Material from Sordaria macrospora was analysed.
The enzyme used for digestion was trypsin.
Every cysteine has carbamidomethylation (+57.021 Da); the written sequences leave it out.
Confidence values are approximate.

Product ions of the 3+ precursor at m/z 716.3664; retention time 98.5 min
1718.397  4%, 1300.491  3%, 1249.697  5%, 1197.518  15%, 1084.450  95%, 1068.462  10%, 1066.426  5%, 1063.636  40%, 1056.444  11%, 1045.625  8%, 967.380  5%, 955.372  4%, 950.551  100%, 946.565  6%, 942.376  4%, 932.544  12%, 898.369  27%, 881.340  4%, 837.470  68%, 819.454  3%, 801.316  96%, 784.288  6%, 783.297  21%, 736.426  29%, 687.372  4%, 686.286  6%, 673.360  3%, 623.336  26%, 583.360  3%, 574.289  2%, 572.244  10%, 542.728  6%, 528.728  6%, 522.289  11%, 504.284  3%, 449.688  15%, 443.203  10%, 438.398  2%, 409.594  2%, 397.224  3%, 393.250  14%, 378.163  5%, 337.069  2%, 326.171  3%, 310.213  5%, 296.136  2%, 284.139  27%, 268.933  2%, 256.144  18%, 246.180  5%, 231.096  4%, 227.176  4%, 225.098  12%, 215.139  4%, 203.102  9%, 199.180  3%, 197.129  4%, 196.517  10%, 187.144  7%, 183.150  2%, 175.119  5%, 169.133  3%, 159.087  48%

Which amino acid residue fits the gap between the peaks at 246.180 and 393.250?
A residue mass of 147.068, that of phenylalanine (F), matches the observed gap of 147.070.

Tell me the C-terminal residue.
That is lysine (K).

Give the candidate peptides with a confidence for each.
HSAFENDPWILTLTEFVK (prob. 99%)

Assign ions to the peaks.
m/z 950.551: y8
m/z 801.316: b7
m/z 1084.450: b9
m/z 837.470: y7
m/z 1063.636: y9
m/z 736.426: y6
m/z 284.139: int PW
m/z 898.369: b8
m/z 623.336: y5
m/z 783.297: b7-H2O
m/z 256.144: int PW-CO
m/z 1197.518: b10
m/z 449.688: b8++
m/z 393.250: y3
m/z 225.098: b2
m/z 932.544: y8-H2O
m/z 522.289: y4
m/z 572.244: b5
m/z 443.203: b4
m/z 203.102: int TE-CO
m/z 1045.625: y9-H2O
m/z 187.144: int LT-CO
m/z 686.286: b6
m/z 784.288: b7-NH3
m/z 542.728: b9++
m/z 378.163: int TEF
m/z 1066.426: b9-H2O
m/z 1249.697: y10
m/z 246.180: y2
m/z 881.340: b8-NH3
m/z 197.129: y3++
m/z 231.096: int TE
m/z 227.176: int IL
m/z 215.139: int LT
m/z 819.454: y7-H2O
m/z 397.224: int PWI
m/z 199.180: int IL-CO
m/z 504.284: y4-H2O
m/z 296.136: b3

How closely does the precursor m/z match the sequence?
Calc. m/z 716.3651, error +1.8 ppm.

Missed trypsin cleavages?
Missed cleavages: none.

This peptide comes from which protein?
Glutamine amidotransferase domain-containing protein (SMACR_01038, A0A8S8ZRX7), residues 95 to 112.

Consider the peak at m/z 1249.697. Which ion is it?
mz=1249.697; ion=y10; description=the last 10 residues (WILTLTEFVK), charge 1+